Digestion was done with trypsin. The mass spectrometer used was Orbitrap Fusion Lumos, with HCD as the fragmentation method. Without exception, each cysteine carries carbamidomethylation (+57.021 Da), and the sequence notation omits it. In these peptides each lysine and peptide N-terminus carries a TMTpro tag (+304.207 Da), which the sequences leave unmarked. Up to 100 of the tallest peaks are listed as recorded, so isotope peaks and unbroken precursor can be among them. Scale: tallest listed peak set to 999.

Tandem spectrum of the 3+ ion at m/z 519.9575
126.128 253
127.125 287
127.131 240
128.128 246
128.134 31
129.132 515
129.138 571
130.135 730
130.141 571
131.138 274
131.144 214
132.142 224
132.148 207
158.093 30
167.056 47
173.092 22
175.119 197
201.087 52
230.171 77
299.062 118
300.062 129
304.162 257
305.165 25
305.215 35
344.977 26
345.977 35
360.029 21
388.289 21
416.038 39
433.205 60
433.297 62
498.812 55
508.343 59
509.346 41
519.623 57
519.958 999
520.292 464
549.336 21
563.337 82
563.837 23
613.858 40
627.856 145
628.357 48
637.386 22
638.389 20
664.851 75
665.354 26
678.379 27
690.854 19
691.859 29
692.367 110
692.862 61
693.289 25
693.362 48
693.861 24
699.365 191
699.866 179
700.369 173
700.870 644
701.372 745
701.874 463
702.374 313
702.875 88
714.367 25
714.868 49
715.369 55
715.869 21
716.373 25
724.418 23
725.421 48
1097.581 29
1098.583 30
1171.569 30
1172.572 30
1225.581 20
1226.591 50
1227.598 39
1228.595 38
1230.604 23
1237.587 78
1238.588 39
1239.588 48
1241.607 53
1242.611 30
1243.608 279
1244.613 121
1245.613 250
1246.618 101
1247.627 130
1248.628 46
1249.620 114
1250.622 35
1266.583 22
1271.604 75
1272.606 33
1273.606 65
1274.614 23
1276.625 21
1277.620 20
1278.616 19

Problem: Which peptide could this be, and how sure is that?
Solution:
1) QKMEEER	99%

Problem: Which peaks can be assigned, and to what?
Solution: 175.12 y(1), 304.16 y(2), 433.21 y(3), 693.29 y(5), 433.30 b(2)++, 498.81 b(3)++, 563.34 b(4)++, 627.86 b(5)++, 158.09 y(1)-NH3, 519.96 precursor+++, 305.22 whole tag, 126.13 reporter ion, 127.13 reporter ion, 127.13 reporter ion, 128.13 reporter ion, 128.13 reporter ion, 129.13 reporter ion, 129.14 reporter ion, 130.14 reporter ion, 130.14 reporter ion, 131.14 reporter ion, 131.14 reporter ion, 132.14 reporter ion, 132.15 reporter ion, 305.17 y(2) isotope, 520.29 precursor+++ isotope, 563.84 b(4)++ isotope, 628.36 b(5)++ isotope

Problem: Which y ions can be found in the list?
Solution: y1, y2, y3 and y5.